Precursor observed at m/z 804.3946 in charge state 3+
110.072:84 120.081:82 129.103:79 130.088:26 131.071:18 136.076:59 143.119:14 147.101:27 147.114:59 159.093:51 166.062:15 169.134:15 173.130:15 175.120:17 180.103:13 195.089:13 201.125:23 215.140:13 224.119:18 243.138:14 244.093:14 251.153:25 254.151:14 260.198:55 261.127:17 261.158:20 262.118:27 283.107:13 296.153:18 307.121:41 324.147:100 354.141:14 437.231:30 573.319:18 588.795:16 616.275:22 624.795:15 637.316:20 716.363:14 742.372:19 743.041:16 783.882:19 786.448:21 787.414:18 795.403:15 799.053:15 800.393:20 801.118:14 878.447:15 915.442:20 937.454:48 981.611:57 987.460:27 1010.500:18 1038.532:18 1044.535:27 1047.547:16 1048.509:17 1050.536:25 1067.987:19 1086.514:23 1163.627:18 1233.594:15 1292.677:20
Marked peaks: y1+ +K 147.114, y2+ +L 260.198, y5+ +FDD 637.316, y6+ +Y 800.393, y7+ +H 937.454, y8+ +I 1050.536, y9+ +L 1163.627, y10+ +E 1292.677, y17++ 1044.535, y18+++ +H 742.372, b2+ +WH 324.147, b3+ +L 437.231, b10++ 624.795, y1-H2O+ 129.103, y1-NH3+ 130.088, y9-H2O++ 573.319, a2+ 296.153, internal LS-CO 173.130, internal LS 201.125, internal TL 215.140, internal LE 243.138, internal HL 251.153, immonium H 110.072, immonium F 120.081, immonium Y 136.076, immonium W 159.093
Possible sequences:
  WHLEDTLSHELIHYFDDLK (0.99)
Modified residues: none
Molecular formula: C112H159N27O33
Precursor mass error: +1.1 ppm
Matched intensity: 57%
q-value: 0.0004
Protein: Mitochondrial inner membrane protease ATP23 (ATP23, P53722)
Protein's organism: Saccharomyces cerevisiae

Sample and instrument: The sample was prepared from Saccharomyces cerevisiae. The study screens AMPylated (and phosphorylated) proteins in yeast mitochondria from wild-type cells and cells lacking the SelO-family AMPylase Fmp40. Percoll-purified mitochondria from both strains were analysed label-free, alongside Trx3-myc pull-downs from both backgrounds. A role for Atp16 serine 29 modification in ATP synthase coupling was then tested with point mutants. Experimental condition: material: mitochondria; genotype: fmp40 deletion; method: Orbitrap Exploris 480, DDA positive mode. Protease: trypsin. Frag. method: HCD.